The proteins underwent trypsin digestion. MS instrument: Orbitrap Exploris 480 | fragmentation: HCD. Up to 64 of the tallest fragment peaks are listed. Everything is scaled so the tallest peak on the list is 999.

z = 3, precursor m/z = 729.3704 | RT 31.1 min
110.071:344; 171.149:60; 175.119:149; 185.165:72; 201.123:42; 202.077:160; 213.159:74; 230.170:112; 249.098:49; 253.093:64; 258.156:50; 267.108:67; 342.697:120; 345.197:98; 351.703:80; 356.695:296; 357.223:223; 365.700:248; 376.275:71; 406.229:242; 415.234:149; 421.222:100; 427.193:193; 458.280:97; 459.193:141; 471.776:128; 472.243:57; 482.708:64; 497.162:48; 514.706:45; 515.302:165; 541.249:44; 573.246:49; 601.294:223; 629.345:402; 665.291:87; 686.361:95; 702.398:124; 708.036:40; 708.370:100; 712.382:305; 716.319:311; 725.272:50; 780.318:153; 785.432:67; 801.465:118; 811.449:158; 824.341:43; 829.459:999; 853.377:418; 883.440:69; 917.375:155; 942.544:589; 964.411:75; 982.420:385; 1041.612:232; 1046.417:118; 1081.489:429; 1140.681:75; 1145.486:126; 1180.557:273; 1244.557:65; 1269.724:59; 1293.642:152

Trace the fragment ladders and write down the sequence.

The precursor, m/z 729.3704 with charge state 3+, has neutral mass 2185.089 Da.

y ions: C-terminus first, starting mass water plus a proton (19.018):
y1 175.119: +156.101 = R
y3 421.222: +246.103 = a gap, perhaps M(+15.99) + V
y5 665.291: +244.069 = a gap, perhaps D + E, or M(+15.99) + P
y6 780.318: +115.027 = D
y7 917.375: +137.057 = H
y8 1046.417: +129.042 = E
y9 1145.486: +99.069 = V
y10 1244.557: +99.071 = V
Taking the last y ion from MH+ leaves 941.54 = an unresolved gap

b ions, from the N-terminus, starting at a proton (1.007):
b1 345.197: +344.190 = D with the terminal +229.16
b2 458.280: +113.083 = L/I
b3 515.302: +57.022 = G
b4 629.345: +114.043 = N
b6 829.459: +200.114 = a gap, perhaps L/I + S, or T + V
b7 942.544: +113.085 = L/I
b8 1041.612: +99.068 = V
b9 1140.681: +99.069 = V
b10 1269.724: +129.043 = E

That gives (tmt)-DLGN[200.114]LVVEHD[244.069][246.103]R; these steps do not settle the rest. Read L as L or I.

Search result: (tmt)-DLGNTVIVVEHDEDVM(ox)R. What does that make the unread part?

200.114: TV, 200.116 by calculation
244.069: ED, 244.070 by calculation
246.103: VM(ox), 246.104 by calculation
Peptide mass: 2185.089 Da (calculated).

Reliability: high
Annotated peaks: 829.459 -> b6, 942.544 -> b7, 1081.489 -> y9-CH4SO, 853.377 -> y7-CH4SO, 629.345 -> b4, 982.420 -> y8-CH4SO, 110.071 -> H immonium, 716.319 -> y6-CH4SO, 712.382 -> b5-H2O, 1180.557 -> y10-CH4SO, 1041.612 -> b8, 357.223 -> y3-CH4SO, 601.294 -> y5-CH4SO, 427.193 -> y7-CH4SO++, 515.302 -> b3, 811.449 -> b6-H2O, 917.375 -> y7, 780.318 -> y6, 1293.642 -> y11-CH4SO, 175.119 -> y1, 459.193 -> y7++, 1145.486 -> y9, 801.465 -> a6, 1046.417 -> y8, 230.170 -> cleaved tag, 708.370 -> parent-CH4SO+++ isotope, 421.222 -> y3, 345.197 -> b1, 458.280 -> b2, 665.291 -> y5, 1140.681 -> b9, 213.159 -> internal VI, 185.165 -> internal VI-CO, 883.440 -> b14++, 267.108 -> internal EH, 1244.557 -> y10, 253.093 -> internal HD, 1269.724 -> b10, 258.156 -> y2-CH4SO, 249.098 -> internal EH-H2O, 573.246 -> y9++, 497.162 -> internal HDED, 514.706 -> y8-H2O++, 541.249 -> y9-CH4SO++, 201.123 -> internal TV, 708.036 -> parent-CH4SO+++